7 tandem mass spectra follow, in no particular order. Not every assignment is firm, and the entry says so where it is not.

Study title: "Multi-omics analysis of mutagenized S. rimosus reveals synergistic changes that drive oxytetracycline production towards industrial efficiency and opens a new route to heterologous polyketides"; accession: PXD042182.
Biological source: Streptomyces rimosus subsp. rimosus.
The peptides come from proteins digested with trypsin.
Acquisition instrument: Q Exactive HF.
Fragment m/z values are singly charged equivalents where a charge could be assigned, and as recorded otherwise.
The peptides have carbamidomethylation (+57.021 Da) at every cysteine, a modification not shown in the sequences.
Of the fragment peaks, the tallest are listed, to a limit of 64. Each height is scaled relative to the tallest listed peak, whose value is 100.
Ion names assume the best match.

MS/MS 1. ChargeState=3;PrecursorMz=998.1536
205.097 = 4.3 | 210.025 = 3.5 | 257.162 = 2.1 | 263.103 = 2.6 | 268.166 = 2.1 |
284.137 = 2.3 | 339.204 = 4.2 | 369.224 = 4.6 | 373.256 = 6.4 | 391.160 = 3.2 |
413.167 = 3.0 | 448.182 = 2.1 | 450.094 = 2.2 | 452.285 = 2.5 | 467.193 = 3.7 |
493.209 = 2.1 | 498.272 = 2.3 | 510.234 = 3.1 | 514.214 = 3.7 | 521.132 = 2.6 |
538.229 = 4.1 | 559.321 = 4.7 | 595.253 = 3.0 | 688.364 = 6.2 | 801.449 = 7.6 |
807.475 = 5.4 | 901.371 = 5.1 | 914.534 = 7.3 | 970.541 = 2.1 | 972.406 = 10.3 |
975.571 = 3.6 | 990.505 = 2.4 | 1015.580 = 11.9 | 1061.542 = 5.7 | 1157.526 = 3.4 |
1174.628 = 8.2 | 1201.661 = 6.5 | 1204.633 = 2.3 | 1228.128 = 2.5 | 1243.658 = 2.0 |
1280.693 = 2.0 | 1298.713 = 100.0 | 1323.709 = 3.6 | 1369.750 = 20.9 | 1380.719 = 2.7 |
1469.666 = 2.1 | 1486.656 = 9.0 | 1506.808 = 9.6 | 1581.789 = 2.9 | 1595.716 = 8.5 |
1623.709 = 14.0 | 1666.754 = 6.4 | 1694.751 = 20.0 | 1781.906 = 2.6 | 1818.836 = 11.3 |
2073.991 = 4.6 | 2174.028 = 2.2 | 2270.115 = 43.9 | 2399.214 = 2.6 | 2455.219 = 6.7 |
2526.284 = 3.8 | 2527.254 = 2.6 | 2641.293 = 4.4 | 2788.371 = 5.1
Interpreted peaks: no ion series assigned
Leading candidate: no confident match

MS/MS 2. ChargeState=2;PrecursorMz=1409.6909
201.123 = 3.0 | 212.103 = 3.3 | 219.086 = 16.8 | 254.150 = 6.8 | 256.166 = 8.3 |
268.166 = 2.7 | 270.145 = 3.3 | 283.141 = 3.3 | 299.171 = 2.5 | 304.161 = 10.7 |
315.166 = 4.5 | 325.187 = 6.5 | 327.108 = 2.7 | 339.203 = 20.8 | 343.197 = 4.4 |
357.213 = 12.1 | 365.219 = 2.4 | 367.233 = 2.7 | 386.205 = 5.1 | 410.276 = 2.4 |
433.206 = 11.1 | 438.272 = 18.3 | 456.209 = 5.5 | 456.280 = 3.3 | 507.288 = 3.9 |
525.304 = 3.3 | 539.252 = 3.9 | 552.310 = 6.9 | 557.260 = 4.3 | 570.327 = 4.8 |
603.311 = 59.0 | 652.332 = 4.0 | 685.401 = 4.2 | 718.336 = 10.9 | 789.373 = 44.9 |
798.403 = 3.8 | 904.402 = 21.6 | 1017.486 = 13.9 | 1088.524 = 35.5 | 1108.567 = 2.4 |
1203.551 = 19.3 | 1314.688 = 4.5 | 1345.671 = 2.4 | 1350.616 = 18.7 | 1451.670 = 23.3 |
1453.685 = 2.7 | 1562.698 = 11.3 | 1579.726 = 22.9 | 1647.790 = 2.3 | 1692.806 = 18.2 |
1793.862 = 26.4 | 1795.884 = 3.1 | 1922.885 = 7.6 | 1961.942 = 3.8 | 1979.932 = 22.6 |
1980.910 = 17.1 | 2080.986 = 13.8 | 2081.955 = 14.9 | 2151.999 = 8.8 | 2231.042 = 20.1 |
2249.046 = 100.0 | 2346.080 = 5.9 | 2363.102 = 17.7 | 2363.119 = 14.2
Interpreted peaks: 304.161 (y2); 433.206 (y3); 603.311 (y5); 718.336 (y6); 789.373 (y7); 904.402 (y8); 1017.486 (y9); 1088.524 (y10); 1203.551 (y11); 1350.616 (y12); 1451.670 (y13); 1579.726 (y14); 1692.806 (y15); 1793.862 (y16); 1922.885 (y17); 1979.932 (y18); 2080.986 (y19); 2151.999 (y20); 2249.046 (y21); 2363.102 (y22); 256.166 (b3); 357.213 (b4); 456.280 (b5); 570.327 (b6); 1562.698 (y14-NH3); 2231.042 (y21-H2O); 2346.080 (y22-NH3); 339.203 (b4-H2O); 438.272 (b5-H2O); 552.310 (b6-H2O); 1108.567 (b12-H2O); 201.123 (TV internal); 212.103 (NP internal); 270.145 (PAT internal); 283.141 (NPA internal); 315.166 (TVN internal); 325.187 (TLQ-H2O internal); 343.197 (TLQ internal); 386.205 (ATVN internal); 456.209 (PATGE internal); 557.260 (PATGET internal)
Leading candidate: AIATVNPATGETLQTFDALDADGIEER (99%)
Intensity explained: 84% | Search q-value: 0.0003

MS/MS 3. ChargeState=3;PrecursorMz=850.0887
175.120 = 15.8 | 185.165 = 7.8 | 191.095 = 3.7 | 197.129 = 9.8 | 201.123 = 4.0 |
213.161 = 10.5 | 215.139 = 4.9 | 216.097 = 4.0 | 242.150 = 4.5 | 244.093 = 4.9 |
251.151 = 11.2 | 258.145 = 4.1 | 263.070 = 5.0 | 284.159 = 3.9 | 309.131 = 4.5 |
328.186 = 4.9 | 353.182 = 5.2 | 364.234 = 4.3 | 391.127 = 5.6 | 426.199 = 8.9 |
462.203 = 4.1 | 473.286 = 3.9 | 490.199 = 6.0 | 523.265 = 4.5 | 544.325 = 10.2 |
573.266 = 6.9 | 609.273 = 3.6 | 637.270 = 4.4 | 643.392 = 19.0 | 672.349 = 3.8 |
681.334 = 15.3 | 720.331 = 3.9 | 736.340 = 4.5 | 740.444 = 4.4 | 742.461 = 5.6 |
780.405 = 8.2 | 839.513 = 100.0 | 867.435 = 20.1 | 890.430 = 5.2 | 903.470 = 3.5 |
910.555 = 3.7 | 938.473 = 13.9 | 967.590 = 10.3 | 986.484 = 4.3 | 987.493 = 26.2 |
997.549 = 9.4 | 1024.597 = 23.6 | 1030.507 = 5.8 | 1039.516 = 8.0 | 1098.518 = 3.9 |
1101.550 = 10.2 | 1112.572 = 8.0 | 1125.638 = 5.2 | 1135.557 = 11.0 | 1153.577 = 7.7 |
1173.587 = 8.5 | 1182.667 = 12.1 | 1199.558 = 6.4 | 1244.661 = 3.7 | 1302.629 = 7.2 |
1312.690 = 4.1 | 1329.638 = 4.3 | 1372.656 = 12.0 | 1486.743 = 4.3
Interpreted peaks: 175.120 (y1); 473.286 (y4); 544.325 (y5); 643.392 (y6); 742.461 (y7); 839.513 (y8); 910.555 (y9); 1024.597 (y11); 1125.638 (y12); 1182.667 (y13); 244.093 (b3); 391.127 (b4); 490.199 (b5); 637.270 (b6); 736.340 (b7); 426.199 (b5-CH4SO); 573.266 (b6-CH4SO); 216.097 (a3); 462.203 (a5); 609.273 (a6)
Leading candidate: GADM[Oxidation]VFVTAGEGGGTGTGGAPVVANIAR (99%)
Intensity explained: 44% | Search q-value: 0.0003

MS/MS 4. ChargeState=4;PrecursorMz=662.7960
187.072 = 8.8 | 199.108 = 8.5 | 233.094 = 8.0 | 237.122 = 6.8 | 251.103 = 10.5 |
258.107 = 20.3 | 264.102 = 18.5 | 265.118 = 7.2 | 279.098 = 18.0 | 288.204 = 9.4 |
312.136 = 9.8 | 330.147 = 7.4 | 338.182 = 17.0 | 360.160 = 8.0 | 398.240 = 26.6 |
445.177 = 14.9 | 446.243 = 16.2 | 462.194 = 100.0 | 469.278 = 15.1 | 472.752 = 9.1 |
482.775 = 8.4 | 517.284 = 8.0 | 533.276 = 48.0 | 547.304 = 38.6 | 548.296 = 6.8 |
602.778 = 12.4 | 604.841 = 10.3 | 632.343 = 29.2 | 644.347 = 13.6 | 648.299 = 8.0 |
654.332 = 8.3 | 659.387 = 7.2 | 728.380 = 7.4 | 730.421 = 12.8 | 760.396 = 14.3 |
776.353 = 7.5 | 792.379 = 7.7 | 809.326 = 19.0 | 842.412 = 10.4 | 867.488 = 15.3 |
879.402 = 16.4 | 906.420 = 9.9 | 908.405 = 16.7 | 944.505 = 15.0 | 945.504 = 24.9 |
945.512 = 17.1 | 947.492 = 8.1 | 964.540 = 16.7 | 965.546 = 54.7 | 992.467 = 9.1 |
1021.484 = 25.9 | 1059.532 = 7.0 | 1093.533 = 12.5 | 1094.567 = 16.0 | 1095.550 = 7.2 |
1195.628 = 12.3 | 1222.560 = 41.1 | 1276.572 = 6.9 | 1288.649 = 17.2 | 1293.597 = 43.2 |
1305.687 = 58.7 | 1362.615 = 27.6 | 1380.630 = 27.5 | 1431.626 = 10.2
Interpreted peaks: 533.276 (y5); 632.343 (y6); 792.379 (y7); 906.420 (y8); 279.098 (b2); 809.326 (b7); 908.405 (b8); 1021.484 (b9); 1222.560 (b11); 1293.597 (b12); 1380.630 (b13); 398.240 (y4-CH4SO); 469.278 (y5-CH4SO); 728.380 (y7-CH4SO); 602.778 (b11-H2O++); 1276.572 (b12-NH3); 1362.615 (b13-H2O); 251.103 (a2); 258.107 (DAA internal)
Leading candidate: YDAANHHVISNASCTTNCVAPM[Oxidation]AK (90%)
Intensity explained: 36% | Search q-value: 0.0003

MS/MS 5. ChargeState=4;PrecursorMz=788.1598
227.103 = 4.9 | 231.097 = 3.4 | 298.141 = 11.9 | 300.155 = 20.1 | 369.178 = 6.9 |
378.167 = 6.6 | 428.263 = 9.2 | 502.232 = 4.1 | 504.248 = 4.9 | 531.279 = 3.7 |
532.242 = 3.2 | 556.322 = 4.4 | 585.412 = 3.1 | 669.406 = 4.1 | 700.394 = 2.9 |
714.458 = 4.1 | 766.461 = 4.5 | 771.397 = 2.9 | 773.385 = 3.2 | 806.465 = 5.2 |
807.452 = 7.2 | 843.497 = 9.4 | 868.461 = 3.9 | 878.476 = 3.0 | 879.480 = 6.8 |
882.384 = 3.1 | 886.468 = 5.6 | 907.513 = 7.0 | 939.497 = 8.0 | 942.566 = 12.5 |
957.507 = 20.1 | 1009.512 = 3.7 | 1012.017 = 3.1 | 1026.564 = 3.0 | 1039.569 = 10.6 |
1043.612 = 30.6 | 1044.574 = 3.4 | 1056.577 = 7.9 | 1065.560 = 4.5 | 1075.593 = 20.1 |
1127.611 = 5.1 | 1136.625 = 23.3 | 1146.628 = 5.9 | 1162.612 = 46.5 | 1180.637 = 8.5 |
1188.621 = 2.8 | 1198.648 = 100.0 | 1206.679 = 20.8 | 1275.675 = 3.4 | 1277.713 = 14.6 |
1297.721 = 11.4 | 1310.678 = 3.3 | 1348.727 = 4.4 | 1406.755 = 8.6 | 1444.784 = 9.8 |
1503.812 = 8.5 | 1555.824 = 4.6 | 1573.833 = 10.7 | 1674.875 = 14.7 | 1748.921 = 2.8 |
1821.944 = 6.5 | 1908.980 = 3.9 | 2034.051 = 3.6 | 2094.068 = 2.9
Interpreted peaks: 428.263 (y4); 556.322 (y5); 669.406 (y6); 806.465 (y7); 907.513 (y8); 1044.574 (y9); 1198.648 (y11); 1297.721 (y12); 1444.784 (y13); 1573.833 (y14); 1674.875 (y15); 1821.944 (y16); 1908.980 (y17); 1012.017 (y18++); 2094.068 (y19); 773.385 (b7); 886.468 (b8); 957.507 (b9); 1056.577 (b10); 1127.611 (b11); 1026.564 (y9-H2O); 1180.637 (y11-H2O); 1555.824 (y14-H2O); 868.461 (b8-H2O); 939.497 (b9-H2O); 1310.678 (b13-H2O); 231.097 (TE internal); 378.167 (FTE internal)
Leading candidate: EDFGKPVIAVANSFTEFVPGHTHLQPVGR (99%)
Intensity explained: 46% | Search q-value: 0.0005

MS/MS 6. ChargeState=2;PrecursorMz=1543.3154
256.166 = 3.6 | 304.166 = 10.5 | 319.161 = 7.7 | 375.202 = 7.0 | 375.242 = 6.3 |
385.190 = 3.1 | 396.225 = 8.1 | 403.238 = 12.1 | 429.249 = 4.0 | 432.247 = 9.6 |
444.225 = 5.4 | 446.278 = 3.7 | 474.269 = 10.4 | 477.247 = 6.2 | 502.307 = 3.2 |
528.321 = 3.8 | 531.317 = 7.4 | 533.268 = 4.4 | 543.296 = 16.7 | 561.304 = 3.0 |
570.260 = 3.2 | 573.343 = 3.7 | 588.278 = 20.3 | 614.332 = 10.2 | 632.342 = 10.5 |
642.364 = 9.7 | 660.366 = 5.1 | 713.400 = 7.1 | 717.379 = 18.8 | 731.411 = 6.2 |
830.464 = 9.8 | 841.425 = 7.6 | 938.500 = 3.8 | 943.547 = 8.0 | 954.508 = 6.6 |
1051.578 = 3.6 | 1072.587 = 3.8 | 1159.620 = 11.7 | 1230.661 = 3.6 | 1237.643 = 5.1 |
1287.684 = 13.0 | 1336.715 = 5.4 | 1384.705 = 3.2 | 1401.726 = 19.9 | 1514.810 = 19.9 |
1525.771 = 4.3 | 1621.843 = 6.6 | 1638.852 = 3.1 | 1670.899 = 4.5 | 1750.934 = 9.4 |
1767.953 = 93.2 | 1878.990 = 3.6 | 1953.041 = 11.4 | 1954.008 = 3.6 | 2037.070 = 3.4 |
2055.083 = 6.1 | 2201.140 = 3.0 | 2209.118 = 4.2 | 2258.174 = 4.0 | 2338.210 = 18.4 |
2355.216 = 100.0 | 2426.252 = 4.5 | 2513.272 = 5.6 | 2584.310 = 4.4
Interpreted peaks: 319.161 (y3); 432.247 (y4); 531.317 (y5); 717.379 (y7); 830.464 (y8); 943.547 (y9); 1072.587 (y10); 1159.620 (y11); 1230.661 (y12); 1287.684 (y13); 1401.726 (y14); 1514.810 (y15); 1670.899 (y17); 1767.953 (y18); 1953.041 (y20); 2201.140 (y22); 2258.174 (y23); 2355.216 (y24); 2513.272 (y26); 2584.310 (y27); 256.166 (b3); 403.238 (b4); 502.307 (b5); 573.343 (b6); 660.366 (b7); 731.411 (b8); 2426.252 (b26); 1384.705 (y14-NH3); 1750.934 (y18-NH3); 1878.990 (y19-NH3); 2037.070 (y21-NH3); 2338.210 (y24-NH3); 642.364 (b7-H2O); 713.400 (b8-H2O); 375.242 (a4); 304.166 (VGF internal); 375.202 (GFVA internal); 588.278 (PGFTGQ internal)
Leading candidate: VVGFVASAPGFTGQPGVINGASELLGEVLGDK (99%)
Intensity explained: 77% | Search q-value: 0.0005

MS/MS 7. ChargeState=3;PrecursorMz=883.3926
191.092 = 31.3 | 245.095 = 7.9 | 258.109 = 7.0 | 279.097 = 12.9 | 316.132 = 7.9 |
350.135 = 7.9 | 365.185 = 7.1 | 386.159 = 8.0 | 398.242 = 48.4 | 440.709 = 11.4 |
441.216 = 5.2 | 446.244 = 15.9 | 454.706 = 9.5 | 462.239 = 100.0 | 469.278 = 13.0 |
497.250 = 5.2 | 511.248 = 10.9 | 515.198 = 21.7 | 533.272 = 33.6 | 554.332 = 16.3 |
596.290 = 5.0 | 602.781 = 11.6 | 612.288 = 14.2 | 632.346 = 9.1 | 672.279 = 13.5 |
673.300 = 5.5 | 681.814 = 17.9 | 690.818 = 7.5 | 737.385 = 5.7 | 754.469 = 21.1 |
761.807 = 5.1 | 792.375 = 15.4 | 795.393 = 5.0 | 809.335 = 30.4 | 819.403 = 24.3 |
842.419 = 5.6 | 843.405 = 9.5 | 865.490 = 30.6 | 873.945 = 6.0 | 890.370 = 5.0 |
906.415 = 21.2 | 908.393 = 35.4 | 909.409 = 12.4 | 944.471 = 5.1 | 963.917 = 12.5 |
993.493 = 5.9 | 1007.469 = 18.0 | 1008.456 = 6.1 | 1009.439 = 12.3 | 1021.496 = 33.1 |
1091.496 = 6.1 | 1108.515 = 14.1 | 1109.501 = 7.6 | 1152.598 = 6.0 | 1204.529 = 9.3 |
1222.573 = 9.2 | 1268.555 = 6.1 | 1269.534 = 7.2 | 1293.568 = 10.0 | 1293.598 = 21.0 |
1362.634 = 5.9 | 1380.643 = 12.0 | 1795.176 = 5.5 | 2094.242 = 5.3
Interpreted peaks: 365.185 (y3); 462.239 (y4); 533.272 (y5); 632.346 (y6); 792.375 (y7); 906.415 (y8); 1007.469 (y9); 1268.555 (y11); 279.097 (b2); 350.135 (b3); 672.279 (b6); 809.335 (b7); 908.393 (b8); 454.706 (b8++); 1021.496 (b9); 511.248 (b9++); 1108.515 (b10); 1222.573 (b11); 1293.598 (b12); 1380.643 (b13); 690.818 (b13++); 398.242 (y4-CH4SO); 469.278 (y5-CH4SO); 842.419 (y8-CH4SO); 1091.496 (b10-NH3); 602.781 (b11-H2O++); 1362.634 (b13-H2O); 681.814 (b13-H2O++); 993.493 (a9); 245.095 (PM[Oxidation] internal); 258.109 (DAA internal); 316.132 (APM[Oxidation] internal)
Leading candidate: YDAANHHVISNASCTTNCVAPM[Oxidation]AK (99%)
Intensity explained: 62% | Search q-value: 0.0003